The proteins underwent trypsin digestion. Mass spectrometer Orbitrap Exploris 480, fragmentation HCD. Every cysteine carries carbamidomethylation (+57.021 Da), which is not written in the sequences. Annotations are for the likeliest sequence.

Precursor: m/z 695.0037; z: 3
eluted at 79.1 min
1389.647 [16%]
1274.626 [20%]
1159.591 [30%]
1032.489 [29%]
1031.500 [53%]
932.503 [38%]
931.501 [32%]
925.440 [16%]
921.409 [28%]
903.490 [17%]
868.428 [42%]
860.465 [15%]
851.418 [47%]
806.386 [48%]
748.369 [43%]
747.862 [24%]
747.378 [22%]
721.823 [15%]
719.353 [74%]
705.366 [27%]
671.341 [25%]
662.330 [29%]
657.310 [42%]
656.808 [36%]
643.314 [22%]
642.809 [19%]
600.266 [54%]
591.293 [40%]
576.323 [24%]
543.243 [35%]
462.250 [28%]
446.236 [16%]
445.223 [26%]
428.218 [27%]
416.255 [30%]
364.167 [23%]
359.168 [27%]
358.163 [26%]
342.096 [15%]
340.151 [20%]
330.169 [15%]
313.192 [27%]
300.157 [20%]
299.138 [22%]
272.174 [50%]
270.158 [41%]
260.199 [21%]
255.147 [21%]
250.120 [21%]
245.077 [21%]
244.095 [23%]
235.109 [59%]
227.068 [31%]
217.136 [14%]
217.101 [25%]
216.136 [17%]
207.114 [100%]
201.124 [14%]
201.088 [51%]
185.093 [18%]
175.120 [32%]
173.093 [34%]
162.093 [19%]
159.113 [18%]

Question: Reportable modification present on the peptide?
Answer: Yes, namely deamidation on N8.

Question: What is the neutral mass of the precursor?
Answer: 2081.989 Da, which is the difference m/z − 1.00728 multiplied by 3.

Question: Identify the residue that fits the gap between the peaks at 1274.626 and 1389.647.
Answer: The gap comes to 115.021. The residue that fits is aspartate (D), residue mass 115.027.

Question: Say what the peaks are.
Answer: 260.199 = y2+ +IK | 576.323 = y5+ +ANM | 705.366 = y6+ +E | 868.428 = y7+ +Y | 1031.500 = y8+ +Y | 1159.591 = y9+ +K | 1274.626 = y10+ +N(deam) | 1389.647 = y11+ +D | 851.418 = y14++ +PSK | 235.109 = b2+ +FS | 217.101 = b2-H2O+ | 364.167 = b3-H2O+ | 207.114 = a2+ | 313.192 = int(PSK) | 428.218 = int(PSKD) | 543.243 = int(PSKDN(deam)) | 671.341 = int(PSKDN(deam)K)

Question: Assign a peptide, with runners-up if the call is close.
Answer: FSFPSKDN(deam)KYYEANMIK (prob. 0.98)

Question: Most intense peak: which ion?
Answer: The m/z 207.114 peak is a2+, meaning the first 2 residues (FS), charge 1+, minus CO.

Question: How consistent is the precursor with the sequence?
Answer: theoretical_mz=694.9996; error=+6.0 ppm.

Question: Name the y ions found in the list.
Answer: y2, y5, y6, y7, y8, y9, y10, y11 and y14.

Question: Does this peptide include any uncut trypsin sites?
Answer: Missed sites: 2, after K6 and K9.